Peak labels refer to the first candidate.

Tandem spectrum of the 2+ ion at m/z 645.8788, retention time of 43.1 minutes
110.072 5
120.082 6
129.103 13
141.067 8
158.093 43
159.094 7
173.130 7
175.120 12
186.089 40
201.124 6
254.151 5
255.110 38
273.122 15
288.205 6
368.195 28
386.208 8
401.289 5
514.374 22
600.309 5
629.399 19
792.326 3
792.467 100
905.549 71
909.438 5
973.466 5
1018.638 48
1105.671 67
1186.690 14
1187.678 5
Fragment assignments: y1 +R 175.120; y2 +L 288.205; y3 +L 401.289; y4 +I 514.374; y5 +D 629.399; y6 +Y 792.467; y7 +I 905.549; y8 +L 1018.638; y9 +S 1105.671; b2 +NA 186.089; b3 +S 273.122; b4 +L 386.208; b3-18 255.110; b4-18 368.195; a2 158.093; internal SL-28 173.130; internal SL 201.124
Sequence: NASLIYDILLR
Certainty: confident
Mods: none; Elemental formula: C59H99N15O17; Precursor error: +6.7 ppm; Intensity explained: 87%; Source protein: Glutamate/leucine/phenylalanine/valine dehydrogenase signature (DEACI_0616, A0A8S0X3C6); Taxon: Acididesulfobacillus acetoxydans; Precursor neutral mass: 1289.743 Da; Order taken from the database: N1-A2

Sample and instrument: This one is from Acididesulfobacillus acetoxydans. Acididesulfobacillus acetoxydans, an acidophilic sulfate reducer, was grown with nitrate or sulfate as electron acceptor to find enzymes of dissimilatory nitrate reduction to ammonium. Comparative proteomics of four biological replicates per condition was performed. Sample details: strain: DSM 29876; material: cells; medium: anoxic basal medium with glycerol and yeast extract; time: mid-exponential phase; treatment: nitrate as electron acceptor (20 mM nitrate). Protease for the digest: trypsin. How were the spectra acquired? On Orbitrap Exploris 480, using HCD.